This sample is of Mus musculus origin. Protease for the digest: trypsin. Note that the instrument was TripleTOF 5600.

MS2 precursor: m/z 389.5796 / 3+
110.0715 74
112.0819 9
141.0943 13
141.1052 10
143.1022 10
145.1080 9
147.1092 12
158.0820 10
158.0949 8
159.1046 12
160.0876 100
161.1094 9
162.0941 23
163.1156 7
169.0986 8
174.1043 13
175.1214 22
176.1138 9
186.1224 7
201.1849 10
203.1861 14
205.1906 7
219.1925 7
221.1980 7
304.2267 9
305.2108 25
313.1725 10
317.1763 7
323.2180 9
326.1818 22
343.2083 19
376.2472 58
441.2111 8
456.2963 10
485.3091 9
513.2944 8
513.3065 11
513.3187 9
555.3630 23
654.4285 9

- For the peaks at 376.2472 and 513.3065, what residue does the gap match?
  Measured gap 137.0593 versus residue mass 137.0589: a match to histidine (H).

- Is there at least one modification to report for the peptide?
  Yes, the peptide carries an iTRAQ 8-plex tag on the N-terminus.

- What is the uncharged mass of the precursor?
  It comes to 1165.717 Da, via (m/z − 1.00728) × 3.

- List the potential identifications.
  [iTRAQ8plex]-AHVVLPAR [0.99]

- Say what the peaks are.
  - 175.1214: y1
- 343.2083: y3
- 456.2963: y4
- 555.3630: y5
- 654.4285: y6
- 376.2472: b1
- 513.3065: b2
- 158.0949: y1-NH3
- 326.1818: y3-NH3
- 485.3091: a2
- 169.0986: internal-PA
- 110.0715: immonium H
- 305.2108: intact tag

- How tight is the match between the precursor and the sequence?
  Calculation gives m/z 389.5819, hence an error of -5.9 ppm.